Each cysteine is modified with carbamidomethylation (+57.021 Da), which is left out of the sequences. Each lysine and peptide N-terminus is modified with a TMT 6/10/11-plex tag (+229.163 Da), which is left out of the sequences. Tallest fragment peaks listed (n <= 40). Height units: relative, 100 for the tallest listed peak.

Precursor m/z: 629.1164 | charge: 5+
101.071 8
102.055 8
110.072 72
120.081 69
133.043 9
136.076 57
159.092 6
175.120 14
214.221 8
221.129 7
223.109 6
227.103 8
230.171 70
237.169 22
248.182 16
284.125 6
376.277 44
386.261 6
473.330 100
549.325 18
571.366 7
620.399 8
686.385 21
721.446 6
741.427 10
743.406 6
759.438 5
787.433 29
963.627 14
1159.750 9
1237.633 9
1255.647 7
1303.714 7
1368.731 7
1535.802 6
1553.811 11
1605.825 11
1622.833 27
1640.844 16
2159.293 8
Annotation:
376.277,y1
473.330,y2
237.169,y2^2
620.399,y3
721.446,y4
549.325,b3
686.385,b4
787.433,b5
1255.647,b9
1368.731,b10
1553.811,b12
1640.844,b13
1237.633,b9-H2O
1535.802,b12-H2O
1622.833,b13-H2O
759.438,a5
227.103,PE internal
284.125,PEG internal
101.071,imm. Q
102.055,imm. E
110.072,imm. H
120.081,imm. F
133.043,imm. C(cam)
136.076,imm. Y
230.171,tag ion
Likeliest peptide: ATFHTPFSHLGQSPEGCSSYTFPK [90%]
Mods: only the fixed ones; Formula: C137[13C]8H211N33[15N]2O41S; Monoisotopic mass: 3140.5432 Da; Mass error: +0.8 ppm; Explained intensity: 83%; Measured neutral mass: 3140.546 Da; Order not fixed by the main ion series: A1-F3, P6-H9, G11-Q12, P14-Y20

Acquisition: Sample organism: Homo sapiens. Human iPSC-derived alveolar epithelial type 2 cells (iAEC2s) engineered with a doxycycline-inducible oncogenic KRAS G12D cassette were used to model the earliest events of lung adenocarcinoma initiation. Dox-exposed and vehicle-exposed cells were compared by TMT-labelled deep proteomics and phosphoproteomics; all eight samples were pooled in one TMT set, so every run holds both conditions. The sample: strain: iPSC line with NKX2-1 GFP and SFTPC tdTomato reporters; material: iPSC-derived alveolar epithelial type 2 cells; genotype: doxycycline-inducible KRAS G12D in AAVS1; extract: whole proteome; tmt mix: doxycycline vs vehicle. The peptides result from digestion with trypsin. Data acquired on Q Exactive HF-X. Charge deconvolution was applied to those fragments whose charge was readable.